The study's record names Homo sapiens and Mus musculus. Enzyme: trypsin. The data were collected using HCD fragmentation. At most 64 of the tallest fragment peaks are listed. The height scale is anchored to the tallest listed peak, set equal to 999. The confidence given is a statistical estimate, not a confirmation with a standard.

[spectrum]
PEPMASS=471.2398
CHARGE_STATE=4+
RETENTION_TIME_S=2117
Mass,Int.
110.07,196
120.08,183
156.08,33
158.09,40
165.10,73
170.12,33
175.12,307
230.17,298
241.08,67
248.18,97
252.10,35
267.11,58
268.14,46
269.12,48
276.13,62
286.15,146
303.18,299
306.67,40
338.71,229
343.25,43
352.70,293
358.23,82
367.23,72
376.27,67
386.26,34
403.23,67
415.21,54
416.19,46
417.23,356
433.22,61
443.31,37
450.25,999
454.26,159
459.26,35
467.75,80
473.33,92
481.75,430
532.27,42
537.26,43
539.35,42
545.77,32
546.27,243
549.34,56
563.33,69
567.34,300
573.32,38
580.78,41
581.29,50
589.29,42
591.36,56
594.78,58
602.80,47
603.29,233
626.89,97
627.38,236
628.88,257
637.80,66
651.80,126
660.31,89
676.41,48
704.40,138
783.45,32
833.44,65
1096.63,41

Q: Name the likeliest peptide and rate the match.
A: (+229.16)-HSLHEEENNIFQR (99%)

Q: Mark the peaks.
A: {"110.07": "immonium H", "120.08": "immonium F", "158.09": "y1-NH3", "175.12": "y1", "230.17": "cleaved tag", "267.11": "HE internal", "276.13": "FQ internal", "286.15": "y2-NH3", "303.18": "y2", "352.70": "b4 2+", "367.23": "b1", "417.23": "b5 2+", "433.22": "y3-NH3", "450.25": "y3", "454.26": "b2", "481.75": "b6 2+", "537.26": "b7-H2O 2+", "539.35": "a3", "546.27": "b7 2+", "549.34": "b3-H2O", "563.33": "y4", "567.34": "b3", "594.78": "b8-NH3 2+", "603.29": "b8 2+", "651.80": "b9-NH3 2+", "660.31": "b9 2+", "676.41": "a4", "704.40": "b4", "833.44": "b5"}

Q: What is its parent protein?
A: 5-cytosine rRNA methyltransferase NSUN4 (Nsun4, Q9CZ57, Mus musculus), residues 260 to 272.

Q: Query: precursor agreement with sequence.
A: The theoretical value, m/z 471.2406, yields a relative error of -1.7 ppm.